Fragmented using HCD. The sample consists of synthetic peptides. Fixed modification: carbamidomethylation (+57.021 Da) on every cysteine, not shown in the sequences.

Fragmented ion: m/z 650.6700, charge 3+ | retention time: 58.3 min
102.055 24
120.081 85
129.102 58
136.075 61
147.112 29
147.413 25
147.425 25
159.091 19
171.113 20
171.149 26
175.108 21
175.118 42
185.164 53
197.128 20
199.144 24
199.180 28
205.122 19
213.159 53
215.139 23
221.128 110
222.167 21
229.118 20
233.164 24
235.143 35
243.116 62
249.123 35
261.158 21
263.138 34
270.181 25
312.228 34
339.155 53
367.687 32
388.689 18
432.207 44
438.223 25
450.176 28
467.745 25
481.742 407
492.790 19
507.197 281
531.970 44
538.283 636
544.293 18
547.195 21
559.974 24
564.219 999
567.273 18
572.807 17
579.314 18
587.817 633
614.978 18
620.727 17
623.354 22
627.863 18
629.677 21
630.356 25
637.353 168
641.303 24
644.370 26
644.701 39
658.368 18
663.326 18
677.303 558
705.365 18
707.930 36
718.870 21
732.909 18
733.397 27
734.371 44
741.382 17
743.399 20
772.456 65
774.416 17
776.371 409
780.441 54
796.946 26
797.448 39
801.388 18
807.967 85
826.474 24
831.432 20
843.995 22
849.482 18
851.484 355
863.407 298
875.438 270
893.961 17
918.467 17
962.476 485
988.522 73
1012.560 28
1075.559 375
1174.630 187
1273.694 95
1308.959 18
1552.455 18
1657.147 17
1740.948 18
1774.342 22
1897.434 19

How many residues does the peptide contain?
17 amino acid residues.

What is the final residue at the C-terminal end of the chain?
Arginine (R)

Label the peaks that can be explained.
{"y1": 175.118, "y3": 450.176, "y4": 507.197, "y5": 564.219, "y6": 677.303, "y6 2+": 339.155, "y7": 776.371, "y7 2+": 388.689, "y8": 875.438, "y8 2+": 438.223, "y9": 988.522, "b5": 663.326, "b6": 734.371, "b6 2+": 367.687, "b7": 863.407, "b7 2+": 432.207, "b8": 962.476, "b8 2+": 481.742, "b9": 1075.559, "b9 2+": 538.283, "b10": 1174.630, "b10 2+": 587.817, "b11": 1273.694, "b11 2+": 637.353, "y5-NH3": 547.195, "internal IG": 171.113, "internal VV-CO": 171.149, "internal VI-CO": 185.164, "internal VV": 199.144, "internal VI": 213.159, "internal DL": 229.118, "internal VIG": 270.181, "internal VIV": 312.228, "immonium E": 102.055, "immonium F": 120.081}

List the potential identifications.
1) RFMDLAEVIVVIGGCDR (99%)

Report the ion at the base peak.
The signal at m/z 564.219 corresponds to y5, namely the last 5 residues (GGCDR), charge 1+.

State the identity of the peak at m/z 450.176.
Identity of m/z 450.176: y3 - the last 3 residues (CDR), charge 1+.